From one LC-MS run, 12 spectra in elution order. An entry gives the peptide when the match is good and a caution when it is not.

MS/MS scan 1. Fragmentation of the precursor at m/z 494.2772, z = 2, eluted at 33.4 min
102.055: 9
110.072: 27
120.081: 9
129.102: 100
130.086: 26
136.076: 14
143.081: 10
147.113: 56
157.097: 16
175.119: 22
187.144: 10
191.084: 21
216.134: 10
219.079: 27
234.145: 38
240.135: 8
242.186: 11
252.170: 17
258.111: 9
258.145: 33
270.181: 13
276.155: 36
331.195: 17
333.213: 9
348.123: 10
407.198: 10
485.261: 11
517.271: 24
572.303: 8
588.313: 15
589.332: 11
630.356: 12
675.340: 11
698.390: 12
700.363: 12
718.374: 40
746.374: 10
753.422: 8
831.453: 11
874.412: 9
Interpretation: (fo)-KIEQQVSK
Certainty: fairly high, 85%
Interpreted peaks: {"imm(E)": 102.055, "a1": 129.102, "y1-NH3": 130.086, "y1": 147.113, "b1": 157.097, "y2-H2O": 216.134, "y2": 234.145, "a2": 242.186, "b2-H2O": 252.170, "int EQ": 258.111, "b2": 270.181, "y3": 333.213, "y5-NH3": 572.303, "y5": 589.332, "y6-H2O": 700.363, "y6": 718.374, "y7": 831.453}

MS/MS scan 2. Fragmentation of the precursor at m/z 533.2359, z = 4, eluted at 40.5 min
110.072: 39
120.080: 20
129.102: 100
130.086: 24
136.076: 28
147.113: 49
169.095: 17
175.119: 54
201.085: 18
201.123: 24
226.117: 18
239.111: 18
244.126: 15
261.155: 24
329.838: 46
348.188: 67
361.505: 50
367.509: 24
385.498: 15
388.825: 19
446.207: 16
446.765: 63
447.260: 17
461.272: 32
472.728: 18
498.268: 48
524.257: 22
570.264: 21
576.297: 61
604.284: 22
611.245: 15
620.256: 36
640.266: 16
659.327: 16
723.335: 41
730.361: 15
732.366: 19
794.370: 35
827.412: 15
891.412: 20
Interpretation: HTHIDKPDC(triox)SGPAM(ox)DISNK
Certainty: fairly high, 85%
Interpreted peaks: {"imm(H)": 110.072, "y1-H2O": 129.102, "y1-NH3": 130.086, "y1": 147.113, "int PA": 169.095, "int IS": 201.123, "int GPA": 226.117, "b2": 239.111, "y2-NH3": 244.126, "y2": 261.155, "y3": 348.188, "y8++": 446.207, "y4": 461.272, "b8++": 472.728, "y5": 576.297, "b5": 604.284, "b11-H2O++": 611.245, "b11++": 620.256, "y6": 723.335, "b6": 732.366, "y7": 794.370, "y8": 891.412}

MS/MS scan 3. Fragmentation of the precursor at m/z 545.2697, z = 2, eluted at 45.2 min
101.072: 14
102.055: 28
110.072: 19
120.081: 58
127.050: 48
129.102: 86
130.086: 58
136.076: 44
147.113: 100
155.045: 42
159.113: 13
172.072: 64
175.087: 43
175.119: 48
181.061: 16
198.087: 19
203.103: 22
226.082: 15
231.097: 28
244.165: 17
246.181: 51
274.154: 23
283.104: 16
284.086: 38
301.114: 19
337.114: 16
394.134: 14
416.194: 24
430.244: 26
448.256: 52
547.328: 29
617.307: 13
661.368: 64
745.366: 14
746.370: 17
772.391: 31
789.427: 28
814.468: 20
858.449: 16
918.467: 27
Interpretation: GNEQNVW(ox)VK
Certainty: fairly high, 90%
Interpreted peaks: {"imm(Q)": 101.072, "imm(E)": 102.055, "y1-H2O": 129.102, "y1-NH3": 130.086, "y1": 147.113, "b2-NH3": 155.045, "b2": 172.072, "y2": 246.181, "b3-H2O": 283.104, "b3-NH3": 284.086, "b3": 301.114, "int NVW(ox)": 416.194, "y3-H2O": 430.244, "y3": 448.256, "y4": 547.328, "y5": 661.368, "y6-NH3": 772.391, "y6": 789.427, "y7": 918.467}

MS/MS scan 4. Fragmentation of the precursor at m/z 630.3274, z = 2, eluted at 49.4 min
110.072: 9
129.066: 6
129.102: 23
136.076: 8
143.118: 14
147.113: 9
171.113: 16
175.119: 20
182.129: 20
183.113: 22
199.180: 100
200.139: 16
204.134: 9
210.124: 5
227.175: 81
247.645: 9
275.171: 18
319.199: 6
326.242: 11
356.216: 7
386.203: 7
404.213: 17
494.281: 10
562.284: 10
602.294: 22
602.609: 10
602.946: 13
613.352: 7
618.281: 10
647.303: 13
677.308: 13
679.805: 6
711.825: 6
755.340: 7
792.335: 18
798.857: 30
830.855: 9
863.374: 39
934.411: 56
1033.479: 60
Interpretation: LIVAADDN(deam)QTAK
Certainty: medium, 65%
Other possibilities: LIVAADDNQ(deam)TAK (very low, 30%)
Localization is not certain.
Interpreted peaks for the leading candidate: {"y1-H2O": 129.102, "int VA-CO": 143.118, "y1": 147.113, "int VA": 171.113, "a2": 199.180, "y2-H2O": 200.139, "b2": 227.175, "y3": 319.199, "b3": 326.242, "y5": 562.284, "y6": 677.308, "y7": 792.335, "y8": 863.374, "y9": 934.411, "y10": 1033.479}

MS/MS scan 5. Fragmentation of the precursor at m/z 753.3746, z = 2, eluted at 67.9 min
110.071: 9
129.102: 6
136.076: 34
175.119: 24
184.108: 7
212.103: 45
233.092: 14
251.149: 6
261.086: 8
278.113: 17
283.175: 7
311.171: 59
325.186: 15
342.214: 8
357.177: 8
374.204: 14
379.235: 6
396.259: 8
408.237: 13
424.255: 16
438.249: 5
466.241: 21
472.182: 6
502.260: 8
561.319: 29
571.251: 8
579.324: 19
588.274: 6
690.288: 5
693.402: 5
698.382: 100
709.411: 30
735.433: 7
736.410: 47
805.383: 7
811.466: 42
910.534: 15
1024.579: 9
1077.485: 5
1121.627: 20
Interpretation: no peptide assigned

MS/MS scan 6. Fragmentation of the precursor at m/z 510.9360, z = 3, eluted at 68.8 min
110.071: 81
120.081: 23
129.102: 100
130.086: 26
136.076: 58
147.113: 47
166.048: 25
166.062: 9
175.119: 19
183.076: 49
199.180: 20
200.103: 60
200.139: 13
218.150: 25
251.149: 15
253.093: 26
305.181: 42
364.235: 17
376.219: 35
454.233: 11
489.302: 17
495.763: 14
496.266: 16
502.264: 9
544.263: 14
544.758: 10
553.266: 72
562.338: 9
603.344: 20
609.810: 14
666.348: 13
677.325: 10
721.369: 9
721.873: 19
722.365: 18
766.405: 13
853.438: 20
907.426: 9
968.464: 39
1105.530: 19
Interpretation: unidentified

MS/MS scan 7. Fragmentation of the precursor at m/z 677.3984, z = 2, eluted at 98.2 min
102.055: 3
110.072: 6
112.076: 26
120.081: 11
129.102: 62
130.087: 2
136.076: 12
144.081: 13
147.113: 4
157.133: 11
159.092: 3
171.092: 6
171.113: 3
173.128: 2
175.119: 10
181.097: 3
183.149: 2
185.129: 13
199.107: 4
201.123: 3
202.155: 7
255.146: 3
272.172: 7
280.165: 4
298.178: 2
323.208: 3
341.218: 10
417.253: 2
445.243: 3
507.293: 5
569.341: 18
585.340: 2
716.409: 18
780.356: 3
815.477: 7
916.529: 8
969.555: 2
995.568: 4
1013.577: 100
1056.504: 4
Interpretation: ALK(fo)PTVFPTVPR
Certainty: fairly high, 90%
Interpreted peaks: {"imm(F)": 120.081, "a2": 157.133, "int PT-CO": 171.113, "int TV-CO": 173.128, "y1": 175.119, "int PT-H2O": 181.097, "b2": 185.129, "int PT": 199.107, "int TV": 201.123, "y2-NH3": 255.146, "y2": 272.172, "int PTV-H2O": 280.165, "int PTV": 298.178, "b3-H2O": 323.208, "b3": 341.218, "int PTVF": 445.243, "y9++": 507.293, "y5": 569.341, "y10++": 585.340, "y6": 716.409, "y7": 815.477, "y8": 916.529, "y9-H2O": 995.568, "y9": 1013.577}

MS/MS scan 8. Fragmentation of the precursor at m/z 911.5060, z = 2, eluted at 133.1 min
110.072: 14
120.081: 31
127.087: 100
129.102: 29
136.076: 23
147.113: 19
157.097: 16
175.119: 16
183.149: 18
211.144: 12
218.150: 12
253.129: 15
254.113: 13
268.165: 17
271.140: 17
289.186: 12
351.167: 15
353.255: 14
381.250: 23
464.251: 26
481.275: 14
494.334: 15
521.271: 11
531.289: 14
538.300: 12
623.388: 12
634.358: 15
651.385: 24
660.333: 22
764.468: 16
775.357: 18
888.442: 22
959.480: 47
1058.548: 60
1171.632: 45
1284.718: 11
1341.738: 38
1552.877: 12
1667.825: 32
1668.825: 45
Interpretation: (fo)-KNPLGLIVALDENQAAK
Certainty: medium, 80%
Other possibilities: K(fo)NPLGLIVALDENQAAK (very low, 5%)
Localization is not certain.
Interpreted peaks for the leading candidate: {"a1": 129.102, "y1": 147.113, "b1": 157.097, "int PL-CO": 183.149, "int PL": 211.144, "y2": 218.150, "b2-H2O": 253.129, "b2-NH3": 254.113, "int PLG": 268.165, "b2": 271.140, "y3": 289.186, "b3-NH3": 351.167, "int PLGL": 381.250, "b4-NH3": 464.251, "b4": 481.275, "int PLGLI": 494.334, "b5-NH3": 521.271, "y5": 531.289, "b5": 538.300, "a6": 623.388, "b6-NH3": 634.358, "b6": 651.385, "y6": 660.333, "b7": 764.468, "y7": 775.357, "y8": 888.442, "y9": 959.480, "y10": 1058.548, "y11": 1171.632, "y12": 1284.718, "y13": 1341.738}

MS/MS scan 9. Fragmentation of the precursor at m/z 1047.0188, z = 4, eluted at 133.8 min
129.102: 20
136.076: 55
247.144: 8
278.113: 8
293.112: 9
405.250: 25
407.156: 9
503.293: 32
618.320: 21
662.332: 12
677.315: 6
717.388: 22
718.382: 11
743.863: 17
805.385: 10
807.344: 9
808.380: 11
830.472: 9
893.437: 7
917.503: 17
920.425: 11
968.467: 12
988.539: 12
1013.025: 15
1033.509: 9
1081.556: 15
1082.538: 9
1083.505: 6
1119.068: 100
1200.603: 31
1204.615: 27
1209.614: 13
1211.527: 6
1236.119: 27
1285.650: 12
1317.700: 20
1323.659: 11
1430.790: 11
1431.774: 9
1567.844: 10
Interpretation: KLYPSESYLQNYEVAYPDC(pam)SPVHLISEASLVDLNTR
Certainty: medium, 70%
Interpreted peaks: {"imm(Y)": 136.076, "int NY": 278.113, "int YE": 293.112, "b3": 405.250, "int NYE": 407.156, "y4": 503.293, "y5": 618.320, "b11++": 662.332, "int PSESYL": 677.315, "y6": 717.388, "b6": 718.382, "b12++": 743.863, "b13++": 808.380, "y7": 830.472, "b15++": 893.437, "y8": 917.503, "b8": 968.467, "y9": 988.539, "y18++": 1013.025, "b9": 1081.556, "y20++": 1119.068, "y21++": 1200.603, "y11": 1204.615, "b10": 1209.614, "y22++": 1236.119, "y23++": 1285.650, "y12": 1317.700, "b11": 1323.659, "y13": 1430.790, "y14": 1567.844}

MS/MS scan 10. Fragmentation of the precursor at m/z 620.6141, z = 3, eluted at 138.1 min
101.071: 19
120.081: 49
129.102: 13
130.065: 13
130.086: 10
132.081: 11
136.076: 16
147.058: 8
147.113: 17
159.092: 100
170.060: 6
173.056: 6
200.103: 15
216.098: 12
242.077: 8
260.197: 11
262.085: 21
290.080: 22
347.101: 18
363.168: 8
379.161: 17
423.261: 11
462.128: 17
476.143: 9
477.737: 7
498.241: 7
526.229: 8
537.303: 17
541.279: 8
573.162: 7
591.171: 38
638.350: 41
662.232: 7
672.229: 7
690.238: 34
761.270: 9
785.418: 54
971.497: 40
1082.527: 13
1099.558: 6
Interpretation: none found

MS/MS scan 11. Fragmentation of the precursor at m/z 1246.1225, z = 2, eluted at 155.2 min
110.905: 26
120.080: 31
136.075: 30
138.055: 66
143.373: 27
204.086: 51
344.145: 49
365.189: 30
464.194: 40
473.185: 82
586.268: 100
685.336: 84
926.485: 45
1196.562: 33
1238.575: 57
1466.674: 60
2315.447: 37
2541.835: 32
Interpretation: (fo)-SEVELVQLVIDGVNYLIDC(cam)ER
Certainty: very low, 35%
Interpreted peaks: {"imm(Y)": 136.075, "b3": 344.145, "y3": 464.194, "b4": 473.185, "b5": 586.268, "b6": 685.336, "b8": 926.485, "y10": 1238.575, "y12": 1466.674}

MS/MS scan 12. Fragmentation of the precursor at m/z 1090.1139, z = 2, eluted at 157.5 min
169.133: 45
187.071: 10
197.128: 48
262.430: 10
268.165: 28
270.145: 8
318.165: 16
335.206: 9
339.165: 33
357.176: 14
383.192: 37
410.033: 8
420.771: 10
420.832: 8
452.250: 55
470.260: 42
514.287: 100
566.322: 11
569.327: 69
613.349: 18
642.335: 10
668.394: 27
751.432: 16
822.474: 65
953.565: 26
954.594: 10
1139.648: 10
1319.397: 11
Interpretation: (fo)-QLSIVVTALEGAAATLVPVADL
Certainty: low, 40%
Interpreted peaks: {"int VP-CO": 169.133, "int EG": 187.071, "int VP": 197.128, "int PVA": 268.165, "b2": 270.145, "y3": 318.165, "b3-H2O": 339.165, "b3": 357.176, "int PVAD": 383.192, "b4-H2O": 452.250, "b4": 470.260, "y5": 514.287, "b5": 569.327, "y6": 613.349, "b6": 668.394, "b7-H2O": 751.432, "b8-H2O": 822.474, "b9": 953.565}

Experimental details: Derived from Mus musculus. Sample details: genotype: wild type; material: intestine; extract: integral membrane fraction (carbonate-extracted); time: adult. Cleaved with trypsin.